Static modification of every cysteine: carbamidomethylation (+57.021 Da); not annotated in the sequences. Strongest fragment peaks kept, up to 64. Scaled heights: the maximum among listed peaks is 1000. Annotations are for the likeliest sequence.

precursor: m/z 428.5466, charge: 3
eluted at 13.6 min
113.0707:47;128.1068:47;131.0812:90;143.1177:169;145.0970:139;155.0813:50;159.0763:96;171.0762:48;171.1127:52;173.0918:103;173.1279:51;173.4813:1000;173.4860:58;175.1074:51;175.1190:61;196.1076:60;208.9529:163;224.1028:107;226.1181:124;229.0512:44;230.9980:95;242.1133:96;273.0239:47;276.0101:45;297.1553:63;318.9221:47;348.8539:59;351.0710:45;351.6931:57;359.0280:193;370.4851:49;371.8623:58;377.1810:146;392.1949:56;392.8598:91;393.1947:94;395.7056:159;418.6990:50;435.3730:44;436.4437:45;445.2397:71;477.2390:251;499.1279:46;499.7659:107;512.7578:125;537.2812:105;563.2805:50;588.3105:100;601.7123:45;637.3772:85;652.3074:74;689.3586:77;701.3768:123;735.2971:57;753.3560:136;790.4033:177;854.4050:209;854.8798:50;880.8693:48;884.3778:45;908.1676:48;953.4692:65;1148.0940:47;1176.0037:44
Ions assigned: y1 175.12, y4 537.28, y5 652.31, y6 753.36, y6++ 377.18, y7 854.41, y8 953.47, y8++ 477.24, y9++ 512.76, y10++ 563.28, b2 159.08, y5-CH4SO 588.31, y6-CH4SO 689.36, y7-CH4SO 790.40, y7-H2O++ 418.70, y8-CH4SO++ 445.24, b3-H2O 242.11, a2 131.08
Putative peptide: ASTAVTTDM[+15.9949]SKR
Match confidence: 99%
Next best: nothing close
Modified residues: oxidation on M9; Molecular formula: C50H90N16O21S; Calculated mass: 1282.6187 Da; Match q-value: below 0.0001; Precursor neutral mass: 1282.618 Da; Stretches of unproven order: A1-S2, M9-K11

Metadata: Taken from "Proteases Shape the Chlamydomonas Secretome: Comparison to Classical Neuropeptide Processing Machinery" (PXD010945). Sampled organism(s): Chlamydomonas reinhardtii. Conditions of this sample: material: soluble secretome of mating gametes; extract: SDS-PAGE gel slice, tryptic digest. The peptides result from digestion with trypsin. The measurements used Orbitrap Fusion as the mass spectrometer and HCD for fragmentation.